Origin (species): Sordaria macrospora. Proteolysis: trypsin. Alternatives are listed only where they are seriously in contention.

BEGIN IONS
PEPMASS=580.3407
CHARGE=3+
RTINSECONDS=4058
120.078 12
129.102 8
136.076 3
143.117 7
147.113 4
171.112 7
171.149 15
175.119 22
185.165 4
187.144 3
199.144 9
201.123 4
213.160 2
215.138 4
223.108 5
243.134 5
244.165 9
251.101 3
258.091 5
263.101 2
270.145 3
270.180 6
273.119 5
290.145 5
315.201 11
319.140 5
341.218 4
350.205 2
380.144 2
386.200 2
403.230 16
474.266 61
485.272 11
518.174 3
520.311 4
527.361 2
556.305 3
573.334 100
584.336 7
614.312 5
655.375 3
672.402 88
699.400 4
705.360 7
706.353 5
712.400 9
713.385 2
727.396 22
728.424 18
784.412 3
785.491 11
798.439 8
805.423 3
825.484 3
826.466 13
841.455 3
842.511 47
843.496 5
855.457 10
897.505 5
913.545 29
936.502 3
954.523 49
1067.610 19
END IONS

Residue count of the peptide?
Residues: 17.

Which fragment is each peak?
mz,ion
175.119,y1
290.145,y2
403.230,y3
474.266,y4
573.334,y5
672.402,y6
785.491,y7
842.511,y8
913.545,y9
243.134,b2
614.312,b6
727.396,b7
826.466,b8
897.505,b9
954.523,b10
1067.610,b11
273.119,y2-NH3
386.200,y3-NH3
556.305,y5-NH3
655.375,y6-NH3
825.484,y8-NH3
270.145,b5-H2O(2+)
215.138,a2
699.400,a7
143.117,GI-CO internal
171.112,GI internal
171.149,VV-CO internal
185.165,IV-CO internal
199.144,VV internal
213.160,IV internal
270.180,GIV internal
341.218,GIVA internal

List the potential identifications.
IEKEGGIVAGIVVALDR
Reliability: secure

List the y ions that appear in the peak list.
y1, y2, y3, y4, y5, y6, y7, y8 and y9.

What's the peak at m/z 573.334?
The ion at m/z 573.334 is y5, corresponding to the last 5 residues (VALDR), charge 1+.

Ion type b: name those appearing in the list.
b2, b6, b7, b8, b9, b10 and b11.

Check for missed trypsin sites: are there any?
The chain stayed uncut after K3, which makes 1.